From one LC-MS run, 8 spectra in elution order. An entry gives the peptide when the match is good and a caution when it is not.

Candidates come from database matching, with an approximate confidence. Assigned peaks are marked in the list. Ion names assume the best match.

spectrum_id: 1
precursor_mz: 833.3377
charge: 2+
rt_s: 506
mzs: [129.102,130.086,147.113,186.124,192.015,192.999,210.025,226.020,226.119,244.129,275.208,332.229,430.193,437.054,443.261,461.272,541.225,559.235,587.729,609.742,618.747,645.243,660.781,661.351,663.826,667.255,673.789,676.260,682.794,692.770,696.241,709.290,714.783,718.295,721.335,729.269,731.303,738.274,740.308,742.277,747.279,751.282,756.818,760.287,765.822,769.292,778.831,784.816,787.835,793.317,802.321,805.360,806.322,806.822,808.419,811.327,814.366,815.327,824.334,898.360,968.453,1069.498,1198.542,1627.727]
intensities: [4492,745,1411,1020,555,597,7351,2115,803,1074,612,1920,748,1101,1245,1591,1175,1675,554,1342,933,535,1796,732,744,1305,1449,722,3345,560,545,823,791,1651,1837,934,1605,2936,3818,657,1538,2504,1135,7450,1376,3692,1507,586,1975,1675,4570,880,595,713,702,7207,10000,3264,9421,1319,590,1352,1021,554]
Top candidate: no peptide assigned
Observed mass: 1664.661 Da

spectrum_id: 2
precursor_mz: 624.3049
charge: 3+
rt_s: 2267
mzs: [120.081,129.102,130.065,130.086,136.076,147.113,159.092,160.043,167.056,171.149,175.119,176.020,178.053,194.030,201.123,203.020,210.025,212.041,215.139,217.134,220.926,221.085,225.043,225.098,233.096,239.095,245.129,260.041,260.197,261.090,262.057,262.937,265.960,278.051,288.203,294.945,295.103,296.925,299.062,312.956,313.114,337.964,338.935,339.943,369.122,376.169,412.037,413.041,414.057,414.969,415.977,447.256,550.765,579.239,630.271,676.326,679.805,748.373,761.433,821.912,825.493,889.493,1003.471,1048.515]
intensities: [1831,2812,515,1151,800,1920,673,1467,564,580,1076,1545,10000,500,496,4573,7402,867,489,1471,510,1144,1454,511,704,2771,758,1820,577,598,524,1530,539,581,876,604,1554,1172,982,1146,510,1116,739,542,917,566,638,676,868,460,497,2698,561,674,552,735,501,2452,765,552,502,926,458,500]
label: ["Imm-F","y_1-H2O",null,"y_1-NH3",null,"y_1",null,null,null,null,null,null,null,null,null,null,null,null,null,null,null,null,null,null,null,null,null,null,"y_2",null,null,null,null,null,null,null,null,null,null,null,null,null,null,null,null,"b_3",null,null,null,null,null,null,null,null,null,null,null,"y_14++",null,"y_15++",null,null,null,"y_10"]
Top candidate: MPFPVNHGAS[Formyl]SEDTLLK
Reliability: 0.15
Runners-up: MPFPVNHGASS[Formyl]EDTLLK - 0.15; MPFPVNHGASSEDT[Formyl]LLK - 0.10; something else - 0.60
Localization is not certain.
Observed mass: 1869.893 Da

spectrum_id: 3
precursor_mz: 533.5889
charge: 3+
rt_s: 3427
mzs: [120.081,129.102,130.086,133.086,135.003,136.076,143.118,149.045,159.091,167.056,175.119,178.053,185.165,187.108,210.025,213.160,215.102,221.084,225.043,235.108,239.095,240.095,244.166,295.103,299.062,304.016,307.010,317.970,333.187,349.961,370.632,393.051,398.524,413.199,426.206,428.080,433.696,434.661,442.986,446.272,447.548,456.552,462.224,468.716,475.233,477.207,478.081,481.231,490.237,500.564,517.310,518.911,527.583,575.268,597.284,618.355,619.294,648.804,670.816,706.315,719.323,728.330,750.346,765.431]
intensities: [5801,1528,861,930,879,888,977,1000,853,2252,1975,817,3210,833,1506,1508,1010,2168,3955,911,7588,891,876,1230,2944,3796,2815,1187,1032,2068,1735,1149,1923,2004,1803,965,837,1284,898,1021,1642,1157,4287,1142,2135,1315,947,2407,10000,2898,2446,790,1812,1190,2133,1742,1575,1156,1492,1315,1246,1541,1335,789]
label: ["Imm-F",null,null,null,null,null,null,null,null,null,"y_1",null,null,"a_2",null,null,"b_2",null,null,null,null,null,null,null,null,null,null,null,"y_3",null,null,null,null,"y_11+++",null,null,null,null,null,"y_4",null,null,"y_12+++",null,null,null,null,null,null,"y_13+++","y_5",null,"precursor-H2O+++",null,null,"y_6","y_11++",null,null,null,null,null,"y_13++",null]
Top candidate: VDFPQDQLTALTGR plus a calcium ion in place of two protons (+37.947 Da), site not determined
Reliability: 0.75
Runners-up: something else - 0.25
Observed mass: 1597.745 Da

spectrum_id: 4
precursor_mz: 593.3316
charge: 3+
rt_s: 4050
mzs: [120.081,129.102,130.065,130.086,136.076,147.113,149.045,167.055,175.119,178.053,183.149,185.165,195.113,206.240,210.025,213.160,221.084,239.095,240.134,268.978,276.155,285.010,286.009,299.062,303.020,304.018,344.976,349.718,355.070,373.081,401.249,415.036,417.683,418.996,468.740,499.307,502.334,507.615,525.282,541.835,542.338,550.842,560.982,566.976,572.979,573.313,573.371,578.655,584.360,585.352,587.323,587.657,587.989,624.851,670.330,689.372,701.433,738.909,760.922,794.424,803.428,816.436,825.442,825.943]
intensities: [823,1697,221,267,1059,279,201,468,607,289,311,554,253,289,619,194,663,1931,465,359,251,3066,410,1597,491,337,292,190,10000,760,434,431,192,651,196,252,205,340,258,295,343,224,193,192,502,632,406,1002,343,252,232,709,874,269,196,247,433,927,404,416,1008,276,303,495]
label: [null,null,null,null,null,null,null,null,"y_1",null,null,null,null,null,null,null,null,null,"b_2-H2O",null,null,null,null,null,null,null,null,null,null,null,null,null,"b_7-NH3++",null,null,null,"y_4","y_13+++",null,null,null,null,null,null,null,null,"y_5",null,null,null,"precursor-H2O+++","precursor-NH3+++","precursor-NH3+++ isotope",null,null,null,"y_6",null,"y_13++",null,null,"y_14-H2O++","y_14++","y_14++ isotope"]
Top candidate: KEVEVVEIIQATIIR, carrying a calcium ion in place of two protons (+37.947 Da) at an undetermined site
Reliability: 0.40
Runners-up: something else - 0.60
Observed mass: 1776.973 Da

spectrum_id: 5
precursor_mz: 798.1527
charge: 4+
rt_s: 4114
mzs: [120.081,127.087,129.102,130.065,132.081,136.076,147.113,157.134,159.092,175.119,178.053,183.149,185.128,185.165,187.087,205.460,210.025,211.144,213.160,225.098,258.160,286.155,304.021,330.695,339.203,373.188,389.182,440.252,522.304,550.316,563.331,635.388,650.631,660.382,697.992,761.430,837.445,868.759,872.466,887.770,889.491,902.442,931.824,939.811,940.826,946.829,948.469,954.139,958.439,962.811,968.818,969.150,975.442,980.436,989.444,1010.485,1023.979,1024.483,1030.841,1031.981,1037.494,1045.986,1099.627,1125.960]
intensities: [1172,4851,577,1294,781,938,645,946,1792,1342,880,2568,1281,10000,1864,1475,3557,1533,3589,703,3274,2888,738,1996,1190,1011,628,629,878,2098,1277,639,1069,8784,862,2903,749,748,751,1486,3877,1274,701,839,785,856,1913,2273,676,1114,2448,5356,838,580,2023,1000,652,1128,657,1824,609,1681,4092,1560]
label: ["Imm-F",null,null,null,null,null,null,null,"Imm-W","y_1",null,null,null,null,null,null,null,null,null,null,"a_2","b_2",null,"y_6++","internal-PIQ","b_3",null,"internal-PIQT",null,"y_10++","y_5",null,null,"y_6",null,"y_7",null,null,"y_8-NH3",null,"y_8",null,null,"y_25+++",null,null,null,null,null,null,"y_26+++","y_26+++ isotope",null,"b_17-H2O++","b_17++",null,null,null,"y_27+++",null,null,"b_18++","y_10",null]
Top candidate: VWSLTGQVAEDRFPESHLPIQTPGAFLR, carrying a calcium ion in place of two protons (+37.947 Da) at an undetermined site
Reliability: 0.40
Runners-up: something else - 0.60
Observed mass: 3188.582 Da

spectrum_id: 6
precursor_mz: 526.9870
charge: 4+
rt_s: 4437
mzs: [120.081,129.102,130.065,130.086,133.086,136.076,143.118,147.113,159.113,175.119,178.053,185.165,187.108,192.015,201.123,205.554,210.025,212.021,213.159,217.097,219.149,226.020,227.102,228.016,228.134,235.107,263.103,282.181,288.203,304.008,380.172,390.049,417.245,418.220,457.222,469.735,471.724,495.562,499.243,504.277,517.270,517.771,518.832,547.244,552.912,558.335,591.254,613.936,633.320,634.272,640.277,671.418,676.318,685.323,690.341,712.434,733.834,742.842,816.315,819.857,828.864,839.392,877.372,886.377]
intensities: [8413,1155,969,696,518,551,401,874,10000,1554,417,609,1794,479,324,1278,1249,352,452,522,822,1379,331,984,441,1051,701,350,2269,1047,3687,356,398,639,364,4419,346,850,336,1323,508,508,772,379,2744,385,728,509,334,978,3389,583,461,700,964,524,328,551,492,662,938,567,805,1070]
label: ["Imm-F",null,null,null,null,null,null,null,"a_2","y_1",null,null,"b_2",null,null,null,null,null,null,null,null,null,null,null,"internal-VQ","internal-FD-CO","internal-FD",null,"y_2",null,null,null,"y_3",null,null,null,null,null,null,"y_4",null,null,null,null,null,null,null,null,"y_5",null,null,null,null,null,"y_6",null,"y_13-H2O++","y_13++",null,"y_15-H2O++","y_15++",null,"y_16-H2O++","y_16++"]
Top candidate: SVFDGDDLMVQGLGESELR with a potassium ion in place of a proton (+37.956 Da); the site is not settled
Reliability: 0.90
Source protein: NACHT, LRR and PYD domains-containing protein 5 (NLRP5, P59047); Location: 544-562; Observed mass: 2103.919 Da

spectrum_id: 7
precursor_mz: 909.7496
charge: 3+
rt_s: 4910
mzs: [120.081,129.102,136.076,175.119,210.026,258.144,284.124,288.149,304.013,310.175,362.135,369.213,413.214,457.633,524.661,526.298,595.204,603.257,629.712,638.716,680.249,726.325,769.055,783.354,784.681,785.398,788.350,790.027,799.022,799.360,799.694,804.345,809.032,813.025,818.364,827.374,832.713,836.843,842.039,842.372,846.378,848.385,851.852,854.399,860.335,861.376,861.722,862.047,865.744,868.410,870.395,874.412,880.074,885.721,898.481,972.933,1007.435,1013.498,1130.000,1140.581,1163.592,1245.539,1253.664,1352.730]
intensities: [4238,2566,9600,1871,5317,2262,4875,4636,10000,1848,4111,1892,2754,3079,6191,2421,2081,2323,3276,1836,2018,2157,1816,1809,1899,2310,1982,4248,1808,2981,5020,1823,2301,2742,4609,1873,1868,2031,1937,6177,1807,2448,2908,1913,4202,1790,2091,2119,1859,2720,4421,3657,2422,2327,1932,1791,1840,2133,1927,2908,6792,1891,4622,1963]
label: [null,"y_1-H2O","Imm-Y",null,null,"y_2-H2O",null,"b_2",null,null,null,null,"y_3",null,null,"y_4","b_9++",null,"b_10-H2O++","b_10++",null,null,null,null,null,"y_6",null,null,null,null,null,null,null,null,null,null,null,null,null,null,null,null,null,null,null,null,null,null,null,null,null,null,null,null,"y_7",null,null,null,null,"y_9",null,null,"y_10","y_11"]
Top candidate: RMPC[Carbamidomethyl]AEDYLSVVLNQLC[Carbamidomethyl]VLHEK and an iron(III) ion in place of three protons (+52.911 Da), position not fixed by the fragments
Reliability: 0.40
Runners-up: something else - 0.60
Observed mass: 2726.227 Da

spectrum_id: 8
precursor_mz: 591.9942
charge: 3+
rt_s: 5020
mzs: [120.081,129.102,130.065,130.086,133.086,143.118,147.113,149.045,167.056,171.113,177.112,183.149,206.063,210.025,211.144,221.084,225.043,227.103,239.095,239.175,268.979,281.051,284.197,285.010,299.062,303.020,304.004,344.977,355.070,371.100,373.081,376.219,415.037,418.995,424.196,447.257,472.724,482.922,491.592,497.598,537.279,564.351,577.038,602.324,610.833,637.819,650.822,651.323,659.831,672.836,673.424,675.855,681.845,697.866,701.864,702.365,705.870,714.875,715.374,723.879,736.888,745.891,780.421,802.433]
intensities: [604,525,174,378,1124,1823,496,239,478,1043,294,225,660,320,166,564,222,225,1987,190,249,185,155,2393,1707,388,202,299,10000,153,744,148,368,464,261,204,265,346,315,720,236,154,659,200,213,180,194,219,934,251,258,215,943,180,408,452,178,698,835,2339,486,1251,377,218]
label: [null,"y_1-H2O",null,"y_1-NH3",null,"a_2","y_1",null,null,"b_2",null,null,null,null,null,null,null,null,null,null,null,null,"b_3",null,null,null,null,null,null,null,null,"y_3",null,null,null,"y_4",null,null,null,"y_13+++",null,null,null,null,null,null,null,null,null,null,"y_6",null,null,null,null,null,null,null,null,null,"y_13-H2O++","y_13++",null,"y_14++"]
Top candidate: GLLPEELTPLILATQK and a calcium ion in place of two protons (+37.947 Da), position not fixed by the fragments
Reliability: 0.40
Runners-up: something else - 0.60
Observed mass: 1772.961 Da

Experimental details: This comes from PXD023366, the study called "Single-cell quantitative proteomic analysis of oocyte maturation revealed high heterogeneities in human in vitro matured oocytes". The analysed material came from Homo sapiens. Single-cell label-free proteomics compared human oocytes at the germinal vesicle (immature) stage with metaphase II oocytes matured in vitro or in vivo, to describe protein changes during maturation and heterogeneity of in vitro matured oocytes. Several oocytes were often taken from the same donor. Sample details: material: oocyte (single cell); time: metaphase II; treatment: in vivo maturation. Digestion of the proteins employed trypsin. Run on Q Exactive HF, fragmented with HCD.